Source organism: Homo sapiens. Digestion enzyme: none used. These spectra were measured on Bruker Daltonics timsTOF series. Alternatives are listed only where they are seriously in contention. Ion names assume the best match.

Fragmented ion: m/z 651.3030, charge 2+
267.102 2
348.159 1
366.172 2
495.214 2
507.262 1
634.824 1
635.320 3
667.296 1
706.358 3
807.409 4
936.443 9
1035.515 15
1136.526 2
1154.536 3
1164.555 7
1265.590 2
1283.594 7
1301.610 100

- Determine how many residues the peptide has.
  11 residues in total.

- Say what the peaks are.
  507.262 is y(4), 635.320 is y(5) +Q, 706.358 is y(6) +A, 807.409 is y(7) +T, 936.443 is y(8) +E, 1035.515 is y(9) +V, 1164.555 is y(10) +E, 267.102 is b(2) +HE, 366.172 is b(3) +V, 495.214 is b(4) +E, 667.296 is b(6) +TA, 1136.526 is b(10), 348.159 is b(3)-H2O, 1301.610 is parent

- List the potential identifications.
    HEVETAQGQRF - 0.90

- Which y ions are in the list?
  y4, y5, y6, y7, y8, y9 and y10.

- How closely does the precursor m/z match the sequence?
  The error is -18.9 ppm, given a calculated m/z of 651.3153.

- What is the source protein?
  Probable RNA-binding protein EIF1AD (EIF1AD, Q8N9N8), residues 39 to 49.

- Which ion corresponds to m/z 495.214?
  m/z 495.214, ion b(4), the first 4 residues (HEVE), charge 1+.